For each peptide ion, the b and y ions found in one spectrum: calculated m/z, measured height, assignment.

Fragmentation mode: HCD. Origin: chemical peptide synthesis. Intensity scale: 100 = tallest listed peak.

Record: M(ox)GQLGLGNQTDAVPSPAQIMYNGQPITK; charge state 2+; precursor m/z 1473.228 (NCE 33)
1644.841=100 y15
1460.757=22 y13
1202.547=10 b12
1165.576=8 y22++
1164.608=13 y10
1051.524=28 y9
920.484=25 y8
787.377=10 b8
757.420=28 y7
673.334=14 b7
643.377=19 y6
616.312=13 b6
503.228=11 b5
458.297=87 y4
446.207=9 b4
333.123=37 b3
248.160=25 y2
205.064=9 b2
147.113=6 y1

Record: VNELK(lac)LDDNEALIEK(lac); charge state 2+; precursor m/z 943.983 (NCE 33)
1431.721=24 y11
1231.605=62 y10
1118.521=54 y9
888.467=14 y7
645.382=19 y5
574.345=33 y4
461.261=27 y3
456.245=16 b4
348.177=35 y2
343.161=100 b3
214.119=45 b2

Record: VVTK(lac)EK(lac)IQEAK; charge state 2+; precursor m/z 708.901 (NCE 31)
1317.726=4 y10
1270.689=1 b10
1218.658=94 y9
1199.652=1 b9
1117.610=34 y8
1070.609=1 b8
942.551=4 b7
917.494=100 y7
829.467=4 b6
788.451=51 y6
659.367=5 y10++
629.350=5 b5
609.832=49 y9++
600.330=1 b9++
588.335=36 y5
559.309=22 y8++
500.308=3 b4
475.251=49 y4
394.729=1 y6++
347.193=21 y3
300.192=11 b3
218.150=32 y2
199.144=87 b2
147.113=29 y1

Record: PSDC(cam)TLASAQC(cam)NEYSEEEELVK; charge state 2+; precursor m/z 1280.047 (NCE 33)
1125.531=99 y9
962.468=69 y8
674.281=79 b6
460.150=100 b4
300.119=98 b3
147.113=58 y1

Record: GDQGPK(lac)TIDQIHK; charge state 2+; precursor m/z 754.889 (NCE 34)
1362.665=3 b12
1208.663=60 y10
1151.642=67 y9
1054.589=21 y8
854.473=100 y7
753.425=51 y6
726.378=5 y12++
668.865=10 y11++
655.305=3 b6
640.341=60 y5
604.835=24 y10++
576.325=64 y9++
527.798=5 y8++
525.314=24 y4
455.188=2 b5
397.256=19 y3
358.136=17 b4
301.114=12 b3
284.172=91 y2
173.056=21 b2
147.113=21 y1